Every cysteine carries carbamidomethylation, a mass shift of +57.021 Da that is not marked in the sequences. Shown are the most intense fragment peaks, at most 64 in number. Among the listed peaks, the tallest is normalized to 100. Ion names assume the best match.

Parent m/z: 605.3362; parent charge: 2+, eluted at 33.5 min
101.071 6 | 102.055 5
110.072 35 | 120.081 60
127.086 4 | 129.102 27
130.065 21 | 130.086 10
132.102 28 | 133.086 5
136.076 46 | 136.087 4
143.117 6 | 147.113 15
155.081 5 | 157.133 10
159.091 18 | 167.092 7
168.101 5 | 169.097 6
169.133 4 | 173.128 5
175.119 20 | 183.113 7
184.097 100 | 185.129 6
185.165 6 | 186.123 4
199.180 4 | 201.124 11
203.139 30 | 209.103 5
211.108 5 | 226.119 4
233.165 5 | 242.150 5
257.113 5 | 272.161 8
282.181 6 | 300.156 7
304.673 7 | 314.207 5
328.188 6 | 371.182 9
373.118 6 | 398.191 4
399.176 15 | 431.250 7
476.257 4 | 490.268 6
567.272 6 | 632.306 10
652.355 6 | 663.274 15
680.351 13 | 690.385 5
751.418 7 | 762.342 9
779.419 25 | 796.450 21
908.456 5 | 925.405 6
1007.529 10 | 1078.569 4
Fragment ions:
- 120.08: imm F
- 110.07: imm H
- 203.14: y2
- 132.10: y1
- 779.42: b8
- 399.18: b4
- 680.35: b7
- 1007.53: b9
- 371.18: a4
- 431.25: y3
- 652.36: a7
- 282.18: internal PAL
- 567.27: b6
- 185.13: y2-H2O
- 1078.57: b10
Plausible peptides:
* GFGHPALVK(succ)AL (confidence 0.90)
Modified residues: succinylation on K9
Chemical formula: C57H88N14O15
Error: +2.1 ppm
Bond coverage: 6 of 10
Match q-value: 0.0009
Source protein: Kynurenine--oxoglutarate transaminase 3 (Kyat3, Q71RI9)
Residues: 101-111
Protein's organism: Mus musculus
Neutral mass: 1208.658 Da
Peptide ends: one end was not made by the enzyme
Order taken from the database: G1-H4, P5-A6

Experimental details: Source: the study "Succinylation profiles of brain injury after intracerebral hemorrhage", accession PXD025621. Organism of origin: Mus musculus. Experimental condition: strain: C57BL/6; material: brain tissue; treatment: sham (saline injection); time: 3 days after surgery; extract: succinyllysine-enriched peptides. Proteins were digested with trypsin. Acquisition: HCD on Q Exactive HF.